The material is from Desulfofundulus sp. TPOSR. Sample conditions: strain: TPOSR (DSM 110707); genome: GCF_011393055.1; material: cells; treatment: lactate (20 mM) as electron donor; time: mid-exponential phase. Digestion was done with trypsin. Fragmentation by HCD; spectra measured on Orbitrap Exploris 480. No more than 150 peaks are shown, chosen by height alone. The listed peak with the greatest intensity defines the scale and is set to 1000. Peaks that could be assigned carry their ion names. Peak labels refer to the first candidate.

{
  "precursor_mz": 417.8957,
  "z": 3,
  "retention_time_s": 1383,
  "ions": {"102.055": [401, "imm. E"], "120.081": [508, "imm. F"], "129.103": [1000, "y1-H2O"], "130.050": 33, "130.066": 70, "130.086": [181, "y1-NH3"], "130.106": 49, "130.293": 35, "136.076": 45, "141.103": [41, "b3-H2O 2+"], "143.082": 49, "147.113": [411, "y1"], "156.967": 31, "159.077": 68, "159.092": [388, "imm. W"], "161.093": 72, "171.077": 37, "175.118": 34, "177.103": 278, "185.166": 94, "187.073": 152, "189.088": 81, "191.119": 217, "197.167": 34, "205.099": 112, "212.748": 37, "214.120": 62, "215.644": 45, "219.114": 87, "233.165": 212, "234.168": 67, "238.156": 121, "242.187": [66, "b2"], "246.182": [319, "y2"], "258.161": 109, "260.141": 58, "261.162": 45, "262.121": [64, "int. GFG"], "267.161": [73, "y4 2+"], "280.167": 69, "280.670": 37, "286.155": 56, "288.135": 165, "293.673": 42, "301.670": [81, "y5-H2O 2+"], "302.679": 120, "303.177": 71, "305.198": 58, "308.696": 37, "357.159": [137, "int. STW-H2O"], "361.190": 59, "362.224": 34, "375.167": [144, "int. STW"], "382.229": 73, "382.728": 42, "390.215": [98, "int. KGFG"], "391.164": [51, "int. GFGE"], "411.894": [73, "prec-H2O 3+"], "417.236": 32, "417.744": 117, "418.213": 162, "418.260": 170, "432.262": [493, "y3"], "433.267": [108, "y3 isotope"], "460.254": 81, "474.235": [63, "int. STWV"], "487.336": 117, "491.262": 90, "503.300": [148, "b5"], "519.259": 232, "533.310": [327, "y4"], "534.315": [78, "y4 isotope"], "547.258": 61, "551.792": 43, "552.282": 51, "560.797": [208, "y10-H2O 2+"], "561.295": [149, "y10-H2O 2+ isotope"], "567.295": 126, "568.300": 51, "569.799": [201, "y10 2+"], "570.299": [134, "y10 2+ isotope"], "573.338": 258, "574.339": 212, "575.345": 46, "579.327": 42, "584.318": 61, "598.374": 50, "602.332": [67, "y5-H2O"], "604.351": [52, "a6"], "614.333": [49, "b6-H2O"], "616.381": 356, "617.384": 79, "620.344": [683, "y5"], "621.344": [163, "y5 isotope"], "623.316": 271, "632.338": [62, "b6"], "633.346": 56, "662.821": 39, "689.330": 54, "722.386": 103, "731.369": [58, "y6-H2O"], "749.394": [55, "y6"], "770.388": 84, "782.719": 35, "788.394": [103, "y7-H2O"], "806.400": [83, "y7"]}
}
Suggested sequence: LKGFGESTWVK 0.90
Modified residues: none
Elemental formula: C59H90N14O16
Theoretical neutral mass: 1250.6659 Da
Precursor mass error: -0.5 ppm
Intensity explained: 54%
Cleavages seen: 9 of 10
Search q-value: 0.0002
Protein match: Carbon monoxide dehydrogenase (SAMN02745219_00985, A0A1M6DNM0)
Observed mass: 1250.665 Da
Residues whose order the peaks leave open: G3-F4